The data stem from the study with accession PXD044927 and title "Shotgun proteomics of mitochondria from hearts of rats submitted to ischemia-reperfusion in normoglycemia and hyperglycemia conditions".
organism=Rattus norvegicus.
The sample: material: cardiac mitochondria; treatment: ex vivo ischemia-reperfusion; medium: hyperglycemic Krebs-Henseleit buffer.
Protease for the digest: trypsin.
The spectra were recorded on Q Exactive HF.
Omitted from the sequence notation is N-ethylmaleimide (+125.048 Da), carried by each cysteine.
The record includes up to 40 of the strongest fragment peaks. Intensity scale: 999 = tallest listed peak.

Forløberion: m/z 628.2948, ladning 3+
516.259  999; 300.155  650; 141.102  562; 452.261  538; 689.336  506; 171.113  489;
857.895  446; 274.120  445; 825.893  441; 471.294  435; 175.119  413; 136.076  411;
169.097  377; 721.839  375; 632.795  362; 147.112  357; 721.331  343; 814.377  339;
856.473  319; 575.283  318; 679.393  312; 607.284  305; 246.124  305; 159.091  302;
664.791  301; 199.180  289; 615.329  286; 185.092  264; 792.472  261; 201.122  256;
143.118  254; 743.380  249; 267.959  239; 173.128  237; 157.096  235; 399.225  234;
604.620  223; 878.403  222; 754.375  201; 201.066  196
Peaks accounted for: a2 = 141.102, y1 = 147.112, W immonium = 159.091, b2 = 169.097, y10-CH4SO++ = 575.283, y10++ = 607.284, y11-CH4SO++ = 632.795, y11++ = 664.791, y12-CH4SO++ = 689.336, y12++ = 721.331, b13-H2O++ = 721.839, y13++ = 814.377, y14-CH4SO++ = 825.893, y14++ = 857.895, y7-CH4SO = 878.403
Plausible peptides:
1. APSWIDTGLSEM[Oxidation]RM[Oxidation]EK [fairly high, 90%]
Chemical formula: C79H127N21O28S2
Calculated mass: 1881.8601 Da
Mass error: +1.3 ppm
Intensity explained: 39%
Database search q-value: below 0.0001
From protein: Alpha-crystallin B chain (Cryab, P23928)
Location: 57-72
Species: Rattus norvegicus
Measured neutral mass: 1881.863 Da
Order not shown by the fragments: A1-P2, T7-E15
Probable co-eluting peptide: VAEVLQVPPM[Oxidation]R, 2+, precursor 627.85. Ions: b2 = 171.113, y1 = 175.119, b3 = 300.155, b4 = 399.225, y4 = 516.259, y5 = 615.329, y7 = 856.473